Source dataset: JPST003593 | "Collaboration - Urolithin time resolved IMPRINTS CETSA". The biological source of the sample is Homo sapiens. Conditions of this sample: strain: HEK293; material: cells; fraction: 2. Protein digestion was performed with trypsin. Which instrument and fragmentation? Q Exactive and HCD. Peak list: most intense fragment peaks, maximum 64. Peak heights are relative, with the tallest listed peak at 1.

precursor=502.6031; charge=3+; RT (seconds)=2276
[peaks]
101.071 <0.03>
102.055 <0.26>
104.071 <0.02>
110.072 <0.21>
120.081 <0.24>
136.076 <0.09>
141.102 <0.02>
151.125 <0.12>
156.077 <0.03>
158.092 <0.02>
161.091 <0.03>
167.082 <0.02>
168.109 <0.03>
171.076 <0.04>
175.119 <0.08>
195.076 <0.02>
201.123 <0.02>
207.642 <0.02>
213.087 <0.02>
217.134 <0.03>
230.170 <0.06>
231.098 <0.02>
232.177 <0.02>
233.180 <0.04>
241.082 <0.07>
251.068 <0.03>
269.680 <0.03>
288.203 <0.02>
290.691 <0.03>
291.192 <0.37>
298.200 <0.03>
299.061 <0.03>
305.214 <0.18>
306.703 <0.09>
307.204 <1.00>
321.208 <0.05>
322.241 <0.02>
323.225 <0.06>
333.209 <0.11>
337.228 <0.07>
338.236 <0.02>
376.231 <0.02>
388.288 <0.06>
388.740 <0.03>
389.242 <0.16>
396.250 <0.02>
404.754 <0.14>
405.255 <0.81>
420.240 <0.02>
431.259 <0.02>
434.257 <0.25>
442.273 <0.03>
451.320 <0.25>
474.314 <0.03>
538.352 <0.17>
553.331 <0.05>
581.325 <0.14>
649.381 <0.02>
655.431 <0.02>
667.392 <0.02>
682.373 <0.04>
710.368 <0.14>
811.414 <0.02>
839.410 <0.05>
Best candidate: (tmtpro)-EFEEESK(tmtpro)
How sure: almost certain
Monoisotopic mass: 1504.7906 Da
Protein: Metastasis-associated protein MTA2 (MTA2, O94776)
Residues: 65-71
Taxon: Homo sapiens
Precursor neutral mass: 1504.787 Da
Order not shown by the fragments: none
Explained peaks:
451.320 y1 +K(tmtpro)
538.352 y2 +S
269.680 y2²⁺
667.392 y3 +E
434.257 b1 +(tmtpro)-E
581.325 b2 +F
710.368 b3 +E
839.410 b4 +E
649.381 y3-H2O
553.331 a2
682.373 a3
811.414 a4
102.055 immonium E
120.081 immonium F
305.214 cleaved tag